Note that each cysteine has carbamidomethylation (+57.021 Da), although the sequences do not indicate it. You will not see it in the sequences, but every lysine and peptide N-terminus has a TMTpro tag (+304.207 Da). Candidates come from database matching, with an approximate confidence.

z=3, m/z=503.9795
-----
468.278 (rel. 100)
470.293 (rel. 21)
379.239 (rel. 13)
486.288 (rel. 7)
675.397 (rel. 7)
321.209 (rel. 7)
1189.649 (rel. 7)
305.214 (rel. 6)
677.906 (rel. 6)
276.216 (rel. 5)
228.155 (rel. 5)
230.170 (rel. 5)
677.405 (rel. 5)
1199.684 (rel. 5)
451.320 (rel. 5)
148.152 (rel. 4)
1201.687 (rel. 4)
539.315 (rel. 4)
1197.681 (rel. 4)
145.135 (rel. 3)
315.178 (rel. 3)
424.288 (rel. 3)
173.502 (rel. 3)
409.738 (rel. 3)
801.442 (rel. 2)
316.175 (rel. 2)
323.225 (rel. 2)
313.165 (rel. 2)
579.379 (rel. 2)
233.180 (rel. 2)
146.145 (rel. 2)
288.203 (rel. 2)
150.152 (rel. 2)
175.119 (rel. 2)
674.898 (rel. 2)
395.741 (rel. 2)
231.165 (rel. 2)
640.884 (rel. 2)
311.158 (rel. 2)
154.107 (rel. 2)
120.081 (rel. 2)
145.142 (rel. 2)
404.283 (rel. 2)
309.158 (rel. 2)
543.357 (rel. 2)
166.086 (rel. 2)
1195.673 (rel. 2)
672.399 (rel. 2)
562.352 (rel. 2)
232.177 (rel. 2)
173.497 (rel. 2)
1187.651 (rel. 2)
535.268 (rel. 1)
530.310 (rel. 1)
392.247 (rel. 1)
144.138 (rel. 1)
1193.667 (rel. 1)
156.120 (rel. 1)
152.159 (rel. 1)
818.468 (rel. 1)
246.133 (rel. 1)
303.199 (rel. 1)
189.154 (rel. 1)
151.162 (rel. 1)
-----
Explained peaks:
305.214 intact tag
404.283 b1
409.738 b4++
451.320 y1
530.310 b6++
543.357 b2-NH3
562.352 y2-NH3
579.379 y2
672.399 b3-NH3
801.442 b4-NH3
818.468 b4
Hits:
#1 VREEIQK (strong)
Molecular formula: C54[13C]14H118N14[15N]4O19 | Error: -0.3 ppm | Backbone bonds with an ion: 4 of 6 | From protein: Apolipoprotein A-IV (Apoa4, P02651) | Location: 98-104 | Observed mass: 1508.917 Da

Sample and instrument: Sample origin: Rattus norvegicus. Sample details: material: whole brain. Cleavage enzyme: trypsin. Instrument: Orbitrap Fusion; fragmentation: HCD.